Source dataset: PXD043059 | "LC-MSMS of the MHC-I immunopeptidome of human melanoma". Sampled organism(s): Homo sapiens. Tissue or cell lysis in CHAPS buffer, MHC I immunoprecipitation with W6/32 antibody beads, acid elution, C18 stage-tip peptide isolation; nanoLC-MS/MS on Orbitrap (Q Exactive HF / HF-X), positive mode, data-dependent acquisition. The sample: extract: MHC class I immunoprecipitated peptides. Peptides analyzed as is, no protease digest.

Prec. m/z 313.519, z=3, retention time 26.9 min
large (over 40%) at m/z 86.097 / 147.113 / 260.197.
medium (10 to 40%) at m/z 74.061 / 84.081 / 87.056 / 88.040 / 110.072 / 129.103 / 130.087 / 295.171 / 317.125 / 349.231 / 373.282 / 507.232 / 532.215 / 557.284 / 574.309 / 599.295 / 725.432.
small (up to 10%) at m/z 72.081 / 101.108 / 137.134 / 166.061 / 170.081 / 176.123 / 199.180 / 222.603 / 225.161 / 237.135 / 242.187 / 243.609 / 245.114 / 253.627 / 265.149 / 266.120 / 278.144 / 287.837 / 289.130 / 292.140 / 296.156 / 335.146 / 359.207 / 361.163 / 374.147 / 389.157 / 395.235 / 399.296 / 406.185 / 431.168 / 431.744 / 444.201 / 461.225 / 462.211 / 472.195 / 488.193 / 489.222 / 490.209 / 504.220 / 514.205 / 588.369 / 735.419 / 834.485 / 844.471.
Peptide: NVHGGTILK
Conf.: high
Mods: none | Elemental formula: C41H71N13O12 | Calculated monoisotopic mass: 937.5345 Da | Explained intensity: 56% | Bond coverage: 5 of 8 | Source protein: Cytosolic acyl coenzyme A thioester hydrolase (ACOT7, O00154) | Species: Homo sapiens | Measured neutral mass: 937.535 Da
Fragment ions: V immonium 72.081, y1++ 74.061, K-NH3 immonium 84.081, L/I immonium 86.097, a1 87.056, K immonium 101.108, H immonium 110.072, y1-H2O 129.103, y1-NH3 130.087, y1 147.113, int. VH 237.135, y2-H2O 242.187, y2 260.197, y3 373.282, y6 588.369, y7 725.432